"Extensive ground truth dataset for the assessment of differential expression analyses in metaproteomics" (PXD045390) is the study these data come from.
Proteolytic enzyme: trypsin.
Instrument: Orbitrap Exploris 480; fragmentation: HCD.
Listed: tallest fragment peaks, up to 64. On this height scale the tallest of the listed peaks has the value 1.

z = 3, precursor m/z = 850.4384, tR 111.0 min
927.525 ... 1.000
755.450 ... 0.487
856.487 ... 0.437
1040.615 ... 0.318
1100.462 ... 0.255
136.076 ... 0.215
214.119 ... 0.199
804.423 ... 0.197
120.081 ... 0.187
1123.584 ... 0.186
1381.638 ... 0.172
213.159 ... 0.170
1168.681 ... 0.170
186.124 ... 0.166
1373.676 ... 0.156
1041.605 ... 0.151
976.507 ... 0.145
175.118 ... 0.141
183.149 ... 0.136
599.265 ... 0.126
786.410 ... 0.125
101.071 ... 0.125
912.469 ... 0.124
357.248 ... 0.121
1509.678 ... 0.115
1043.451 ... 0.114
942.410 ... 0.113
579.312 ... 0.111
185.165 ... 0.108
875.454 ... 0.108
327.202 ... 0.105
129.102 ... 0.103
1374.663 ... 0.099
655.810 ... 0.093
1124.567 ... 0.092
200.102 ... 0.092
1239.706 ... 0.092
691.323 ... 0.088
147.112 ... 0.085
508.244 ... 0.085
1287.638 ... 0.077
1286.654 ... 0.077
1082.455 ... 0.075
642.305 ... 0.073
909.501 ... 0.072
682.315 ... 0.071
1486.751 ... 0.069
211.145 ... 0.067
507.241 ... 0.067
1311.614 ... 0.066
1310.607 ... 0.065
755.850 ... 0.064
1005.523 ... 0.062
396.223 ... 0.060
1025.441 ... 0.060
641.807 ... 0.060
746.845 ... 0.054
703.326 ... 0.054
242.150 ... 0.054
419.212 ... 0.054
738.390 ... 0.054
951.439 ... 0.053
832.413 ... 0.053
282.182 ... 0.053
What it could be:
* FEGLHDDGATGPLAQIATPQLIER - 99%
PTMs: none | Precursor mass error: +0.5 ppm | Intensity explained: 59% | Bonds covered: 12 of 23 | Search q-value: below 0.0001 | Precursor neutral mass: 2548.293 Da | Order not fixed by the main ion series: F1-A9, P19-I22
Annotation: 175.118 = y1+; 755.450 = y6+; 856.487 = y7+; 927.525 = y8+; 1040.615 = y9+; 1168.681 = y10+; 1239.706 = y11+; 942.410 = b9+; 1043.451 = b10+; 1100.462 = b11+; 599.265 = b12++; 1310.607 = b13+; 655.810 = b13++; 1381.638 = b14+; 691.323 = b14++; 1509.678 = b15+; 1123.584 = b22++; 909.501 = y8-H2O+; 1025.441 = b10-H2O+; 1082.455 = b11-H2O+; 682.315 = b14-H2O++; 746.845 = b15-NH3++; 183.149 = internal PL-CO; 200.102 = internal AQ; 211.145 = internal PL; 242.150 = internal QI; 282.182 = internal PLA; 101.071 = imm. Q; 120.081 = imm. F; 1311.614 = b13+ isotope